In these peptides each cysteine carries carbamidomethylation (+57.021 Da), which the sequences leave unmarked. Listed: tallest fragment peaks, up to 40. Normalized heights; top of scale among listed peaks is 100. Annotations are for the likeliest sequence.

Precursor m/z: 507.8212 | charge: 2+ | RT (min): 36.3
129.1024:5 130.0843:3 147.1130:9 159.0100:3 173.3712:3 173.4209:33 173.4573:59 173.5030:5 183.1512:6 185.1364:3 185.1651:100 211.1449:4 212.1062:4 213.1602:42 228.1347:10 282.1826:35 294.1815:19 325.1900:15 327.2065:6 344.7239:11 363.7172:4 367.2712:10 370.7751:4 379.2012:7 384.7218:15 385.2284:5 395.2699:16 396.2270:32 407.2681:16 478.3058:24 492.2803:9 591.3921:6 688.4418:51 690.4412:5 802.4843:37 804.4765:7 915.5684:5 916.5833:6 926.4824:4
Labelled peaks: 147.1130 (y1), 294.1815 (y2), 407.2681 (y3), 478.3058 (y4), 591.3921 (y5), 688.4418 (y6), 344.7239 (y6(2+)), 802.4843 (y7), 915.5684 (y8), 213.1602 (b2), 327.2065 (b3), 129.1024 (y1-H2O), 130.0843 (y1-NH3), 185.1651 (a2), 183.1512 (int PL-CO), 211.1449 (int PL), 228.1347 (int LN), 282.1826 (int PLA), 325.1900 (int LNP), 396.2270 (int NPLA)
Ranking: {"VLNPLAIFK": "confident, 99%"}
Mods: none
Calculated mass: 1013.6274 Da
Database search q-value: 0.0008
From protein: N-acetyltransferase domain-containing protein (HMPREF0397_0176, D5RAE1)
Order not fixed by the main ion series: none

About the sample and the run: The sample is from Fusobacterium nucleatum subsp. nucleatum ATCC 23726. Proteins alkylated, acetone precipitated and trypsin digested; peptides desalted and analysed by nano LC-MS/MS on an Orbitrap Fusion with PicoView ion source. The sample: strain: ATCC 23726. Cleavage enzyme: trypsin. Measured on Orbitrap Fusion (HCD).